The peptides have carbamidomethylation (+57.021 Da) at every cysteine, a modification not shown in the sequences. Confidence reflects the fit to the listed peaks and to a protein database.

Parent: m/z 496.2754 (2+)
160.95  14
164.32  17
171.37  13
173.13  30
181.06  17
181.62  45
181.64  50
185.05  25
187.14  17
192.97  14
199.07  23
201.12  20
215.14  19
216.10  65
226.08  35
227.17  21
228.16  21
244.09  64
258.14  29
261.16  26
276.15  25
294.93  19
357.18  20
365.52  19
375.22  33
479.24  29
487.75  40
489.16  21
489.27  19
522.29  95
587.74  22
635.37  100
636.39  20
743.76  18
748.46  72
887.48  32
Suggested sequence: NELIFVEK
ID confidence: 0.99
Close rivals: none
Modifications: none
Theoretical neutral mass: 990.5386 Da
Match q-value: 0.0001
Organism: Saccharomyces cerevisiae
Observed mass: 990.536 Da
Fragment assignments: 276.15 y2 +EK, 375.22 y3 +V, 522.29 y4 +F, 635.37 y5 +I, 748.46 y6 +L, 244.09 b2 +NE, 357.18 b3 +L, 258.14 y2-H2O, 226.08 b2-H2O, 216.10 a2, 227.17 int LI, 261.16 int IF, 489.27 int IFVE

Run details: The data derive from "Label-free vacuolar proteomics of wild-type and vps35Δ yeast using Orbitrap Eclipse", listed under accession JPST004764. The biological material was derived from Saccharomyces cerevisiae. Recorded for this sample: strain: BY4741; material: isolated vacuoles; genotype: vps35 deletion; time: stationary phase. Enzyme: trypsin. Precursors were fragmented using HCD; instrument: Orbitrap Eclipse.